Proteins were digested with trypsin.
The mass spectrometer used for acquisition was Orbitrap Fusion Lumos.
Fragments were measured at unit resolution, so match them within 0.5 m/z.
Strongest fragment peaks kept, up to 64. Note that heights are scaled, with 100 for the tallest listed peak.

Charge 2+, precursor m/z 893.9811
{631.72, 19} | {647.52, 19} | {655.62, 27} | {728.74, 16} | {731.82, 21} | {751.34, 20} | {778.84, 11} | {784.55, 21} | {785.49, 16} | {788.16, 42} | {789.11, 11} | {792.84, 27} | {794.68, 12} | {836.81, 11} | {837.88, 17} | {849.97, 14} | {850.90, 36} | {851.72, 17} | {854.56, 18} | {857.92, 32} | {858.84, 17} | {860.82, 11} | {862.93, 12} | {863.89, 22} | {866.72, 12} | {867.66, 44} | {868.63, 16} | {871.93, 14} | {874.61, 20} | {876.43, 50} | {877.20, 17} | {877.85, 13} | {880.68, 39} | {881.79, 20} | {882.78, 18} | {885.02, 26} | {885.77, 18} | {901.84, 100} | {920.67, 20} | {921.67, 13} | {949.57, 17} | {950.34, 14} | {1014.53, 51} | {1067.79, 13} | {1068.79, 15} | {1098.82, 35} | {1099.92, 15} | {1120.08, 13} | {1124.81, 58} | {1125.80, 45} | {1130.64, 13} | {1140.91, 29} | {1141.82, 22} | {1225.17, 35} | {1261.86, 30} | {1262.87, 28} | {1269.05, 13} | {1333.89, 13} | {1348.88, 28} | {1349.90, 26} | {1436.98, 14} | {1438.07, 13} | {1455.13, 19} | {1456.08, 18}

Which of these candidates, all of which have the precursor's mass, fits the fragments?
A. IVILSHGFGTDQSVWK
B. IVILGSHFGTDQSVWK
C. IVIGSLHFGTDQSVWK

IVILSHGFGTDQSVWK, option A.

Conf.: 99%
Fragment ions: 1124.81 (y10+); 1125.80 (y10+ 13C); 867.66 (b8+); 788.16 (y14++); 1261.86 (y11+); 1140.91 (b11+); 1262.87 (y11+ 13C); 1348.88 (y12+); 1349.90 (y12+ 13C); 1141.82 (b11+ 13C); 731.82 (y13++); 920.67 (y8+); 1455.13 (b14+); 631.72 (y11++); 647.52 (y5+); 1456.08 (b14+ 13C); 837.88 (y15++); 868.63 (b8+ 13C); 1436.98 (b14-H2O+); 1067.79 (y9+); 1269.05 (b12+); 1438.07 (b14-H2O+ 13C); 921.67 (y8+ 13C)